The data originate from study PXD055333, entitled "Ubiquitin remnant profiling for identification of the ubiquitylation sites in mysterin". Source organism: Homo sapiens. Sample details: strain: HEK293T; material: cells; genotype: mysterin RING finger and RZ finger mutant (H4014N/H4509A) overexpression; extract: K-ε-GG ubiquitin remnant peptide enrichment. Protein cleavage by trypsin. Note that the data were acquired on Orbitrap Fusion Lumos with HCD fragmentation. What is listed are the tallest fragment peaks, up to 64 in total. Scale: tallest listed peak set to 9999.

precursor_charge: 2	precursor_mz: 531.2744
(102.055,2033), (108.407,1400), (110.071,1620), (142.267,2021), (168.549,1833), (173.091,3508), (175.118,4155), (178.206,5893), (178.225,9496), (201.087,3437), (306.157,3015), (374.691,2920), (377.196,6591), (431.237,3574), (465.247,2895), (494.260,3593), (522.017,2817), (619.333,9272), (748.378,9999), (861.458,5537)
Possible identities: {"EALEK(+114.04)AMR": "near certain"}
Mass error: +0.7 ppm
Share of listed intensity explained: 63%
Bonds covered: 6 of 7
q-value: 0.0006
Taxon: Homo sapiens
Observed mass: 1060.534 Da
Residues the ladder does not order: E1-A2
What each peak is:
(102.055,2033) a1, (108.407,1400) ?, (110.071,1620) ?, (142.267,2021) ?, (168.549,1833) ?, (173.091,3508) a2, (175.118,4155) y1, (178.206,5893) ?, (178.225,9496) ?, (201.087,3437) b2, (306.157,3015) y2, (374.691,2920) y5++, (377.196,6591) y3, (431.237,3574) y6++, (465.247,2895) ?, (494.260,3593) ?, (522.017,2817) ?, (619.333,9272) y4, (748.378,9999) y5, (861.458,5537) y6